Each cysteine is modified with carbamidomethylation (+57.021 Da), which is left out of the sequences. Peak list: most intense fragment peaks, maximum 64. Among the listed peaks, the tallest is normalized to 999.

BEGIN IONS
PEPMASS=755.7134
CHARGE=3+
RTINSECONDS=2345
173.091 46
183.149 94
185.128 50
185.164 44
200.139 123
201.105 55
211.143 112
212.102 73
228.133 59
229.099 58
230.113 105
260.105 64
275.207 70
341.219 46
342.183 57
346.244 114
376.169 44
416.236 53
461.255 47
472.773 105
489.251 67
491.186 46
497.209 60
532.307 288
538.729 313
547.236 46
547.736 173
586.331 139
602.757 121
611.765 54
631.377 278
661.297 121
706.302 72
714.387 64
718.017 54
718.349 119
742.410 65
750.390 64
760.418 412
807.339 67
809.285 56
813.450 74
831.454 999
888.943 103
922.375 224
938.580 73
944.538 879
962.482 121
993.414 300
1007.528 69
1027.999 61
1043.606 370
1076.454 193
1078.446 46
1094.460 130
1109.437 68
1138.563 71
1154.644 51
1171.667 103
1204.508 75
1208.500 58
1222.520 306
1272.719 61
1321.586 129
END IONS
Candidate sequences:
* LPMFGCTDATQVLAEVGEAKK (more likely than not)
* PLMFGCTDATQVLAEVGEAKK (less likely)
Neutral mass: 2264.118 Da
Explained peaks for the first candidate: {"internal AT": 173.091, "a_2": 183.149, "internal LA": 185.128, "internal AK": 200.139, "internal PM-CO": 201.105, "b_2": 211.143, "internal TQ-H2O": 212.102, "internal QV": 228.133, "internal PM": 229.099, "internal TQ": 230.113, "y_2": 275.207, "internal QVL": 341.219, "b_3": 342.183, "y_3": 346.244, "internal PMF": 376.169, "a_4": 461.255, "y_9²⁺": 472.773, "b_4": 489.251, "y_5": 532.307, "y_11²⁺": 586.331, "y_6": 631.377, "b_6": 706.302, "y_20³⁺": 718.017, "y_20³⁺ M+1": 718.349, "y_7-H2O": 742.410, "y_7": 760.418, "y_8-H2O": 813.450, "y_8": 831.454, "y_17²⁺": 888.943, "b_8": 922.375, "y_9": 944.538, "y_18²⁺": 962.482, "b_9": 993.414, "y_19²⁺": 1027.999, "y_10": 1043.606, "b_10-H2O": 1076.454, "b_10": 1094.460, "y_11-NH3": 1154.644, "y_11": 1171.667, "b_11-H2O": 1204.508, "b_11": 1222.520, "y_12": 1272.719, "b_12": 1321.586}

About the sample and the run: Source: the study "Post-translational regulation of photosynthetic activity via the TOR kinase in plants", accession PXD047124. Biological source: Nicotiana benthamiana. Sample conditions: material: leaf; treatment: AZD-8055 (TOR inhibitor); dose: 10 µM. Digestion protease: trypsin. MS2 spectra: HCD, acquired on Q Exactive.